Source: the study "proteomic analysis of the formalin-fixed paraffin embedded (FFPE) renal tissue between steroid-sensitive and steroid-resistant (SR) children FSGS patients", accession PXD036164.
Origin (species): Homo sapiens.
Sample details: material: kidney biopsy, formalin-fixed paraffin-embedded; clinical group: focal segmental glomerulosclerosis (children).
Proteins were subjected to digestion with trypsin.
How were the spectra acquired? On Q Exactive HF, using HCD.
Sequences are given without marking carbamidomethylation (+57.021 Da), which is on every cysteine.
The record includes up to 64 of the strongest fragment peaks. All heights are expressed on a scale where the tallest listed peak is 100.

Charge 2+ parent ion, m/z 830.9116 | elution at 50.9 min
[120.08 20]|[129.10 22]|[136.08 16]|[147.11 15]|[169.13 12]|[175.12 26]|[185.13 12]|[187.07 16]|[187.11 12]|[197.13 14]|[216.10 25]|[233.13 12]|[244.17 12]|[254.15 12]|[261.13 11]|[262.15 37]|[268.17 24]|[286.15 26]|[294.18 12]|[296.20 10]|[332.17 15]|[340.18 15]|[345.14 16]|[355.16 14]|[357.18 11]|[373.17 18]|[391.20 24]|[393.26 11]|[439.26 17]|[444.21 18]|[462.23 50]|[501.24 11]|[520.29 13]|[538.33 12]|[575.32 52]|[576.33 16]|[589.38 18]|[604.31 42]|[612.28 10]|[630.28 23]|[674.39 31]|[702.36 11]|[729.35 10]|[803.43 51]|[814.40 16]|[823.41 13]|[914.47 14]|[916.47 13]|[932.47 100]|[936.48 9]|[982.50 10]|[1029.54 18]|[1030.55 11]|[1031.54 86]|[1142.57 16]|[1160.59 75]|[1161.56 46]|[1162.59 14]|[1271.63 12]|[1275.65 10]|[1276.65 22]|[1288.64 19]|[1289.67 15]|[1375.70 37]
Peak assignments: 175.12 y(1) | 262.15 y(2) | 391.20 y(3) | 462.23 y(4) | 575.32 y(5) | 674.39 y(6) | 803.43 y(7) | 932.47 y(8) | 1031.54 y(9) | 1160.59 y(10) | 1288.64 y(11) | 187.07 b(2) | 373.17 b(4) | 630.28 b(6) | 1142.57 y(10)-H2O | 355.16 b(4)-H2O | 185.13 int LA | 187.11 int VS | 216.10 int SQ | 357.18 int QEV | 444.21 int VSQE
Sequences that fit:
1) ADVSQEVEEVLAESR (confidence 99%)
Mods: none | Chemical formula: C68H113N19O29 | Monoisotopic mass: 1659.7952 Da | Mass error: +8.1 ppm | Explained intensity: 51% | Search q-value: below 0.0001 | Protein: Solute carrier family 2, facilitated glucose transporter member 9 (SLC2A9, Q9NRM0) | Organism: Homo sapiens | Measured neutral mass: 1659.809 Da